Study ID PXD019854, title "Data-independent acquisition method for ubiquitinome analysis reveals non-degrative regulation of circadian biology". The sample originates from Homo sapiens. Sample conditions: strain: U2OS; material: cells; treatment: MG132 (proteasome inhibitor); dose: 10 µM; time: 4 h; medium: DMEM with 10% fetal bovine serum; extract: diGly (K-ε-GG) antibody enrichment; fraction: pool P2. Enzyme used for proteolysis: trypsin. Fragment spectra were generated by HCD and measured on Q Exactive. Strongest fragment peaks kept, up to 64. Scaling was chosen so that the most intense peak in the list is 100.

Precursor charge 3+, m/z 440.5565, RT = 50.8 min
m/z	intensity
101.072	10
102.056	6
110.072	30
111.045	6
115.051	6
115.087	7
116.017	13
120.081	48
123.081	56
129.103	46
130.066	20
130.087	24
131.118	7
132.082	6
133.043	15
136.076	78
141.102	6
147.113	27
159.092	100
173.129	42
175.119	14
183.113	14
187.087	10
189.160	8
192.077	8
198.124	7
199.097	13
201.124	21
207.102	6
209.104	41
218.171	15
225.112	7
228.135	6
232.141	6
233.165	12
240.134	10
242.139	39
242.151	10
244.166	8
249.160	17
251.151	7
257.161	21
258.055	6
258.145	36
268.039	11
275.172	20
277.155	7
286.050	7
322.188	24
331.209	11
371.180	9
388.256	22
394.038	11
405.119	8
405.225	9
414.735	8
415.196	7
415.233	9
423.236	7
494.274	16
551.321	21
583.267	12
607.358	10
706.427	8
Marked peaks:
m/z 101.072: immonium Q
m/z 110.072: immonium H
m/z 129.103: y1-H2O
m/z 130.087: y1-NH3
m/z 133.043: immonium C(cam)
m/z 136.076: immonium Y
m/z 147.113: y1
m/z 159.092: immonium W
m/z 209.104: b2
m/z 257.161: y2-H2O
m/z 258.145: y2-NH3
m/z 275.172: y2
m/z 322.188: b3
m/z 388.256: y3
m/z 405.225: b4-H2O
m/z 423.236: b4
m/z 551.321: y4
m/z 583.267: b5
Suggested sequence: AHLTC[Carbamidomethyl]WYIQK
Estimated confidence: confident
Mods: carbamidomethylation on C5
Formula: C61H90N16O15S
Error: -1.2 ppm
Cleavages seen: 8 of 9
Protein's organism: Homo sapiens
Measured neutral mass: 1318.648 Da
Stretches of unproven order: A1-H2